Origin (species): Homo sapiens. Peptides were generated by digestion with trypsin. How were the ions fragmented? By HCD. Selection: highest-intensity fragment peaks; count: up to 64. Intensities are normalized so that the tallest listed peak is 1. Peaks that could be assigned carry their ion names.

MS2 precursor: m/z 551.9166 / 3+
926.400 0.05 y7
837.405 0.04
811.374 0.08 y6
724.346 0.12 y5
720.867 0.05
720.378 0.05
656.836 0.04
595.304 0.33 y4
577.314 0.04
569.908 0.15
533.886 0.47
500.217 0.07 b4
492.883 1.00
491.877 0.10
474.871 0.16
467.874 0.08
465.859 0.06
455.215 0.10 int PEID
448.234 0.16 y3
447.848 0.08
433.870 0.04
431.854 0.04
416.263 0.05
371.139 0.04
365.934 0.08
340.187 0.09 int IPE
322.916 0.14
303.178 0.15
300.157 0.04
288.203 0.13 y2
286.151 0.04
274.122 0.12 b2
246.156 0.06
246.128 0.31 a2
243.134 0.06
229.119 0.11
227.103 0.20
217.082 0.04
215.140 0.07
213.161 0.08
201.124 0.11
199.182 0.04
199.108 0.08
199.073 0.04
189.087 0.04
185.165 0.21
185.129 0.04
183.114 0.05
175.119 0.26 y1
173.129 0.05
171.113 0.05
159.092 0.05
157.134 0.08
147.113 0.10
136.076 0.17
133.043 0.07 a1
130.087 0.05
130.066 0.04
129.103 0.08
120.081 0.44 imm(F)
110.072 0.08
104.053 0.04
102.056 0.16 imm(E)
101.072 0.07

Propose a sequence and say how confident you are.
1. C(+57.02)IPEIDDSEFC(+57.02)IR (99%)

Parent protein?
Proteasome assembly chaperone 2 (PSMG2, Q969U7), residues 168 to 180.

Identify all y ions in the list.
y1, y2, y3, y4, y5, y6 and y7.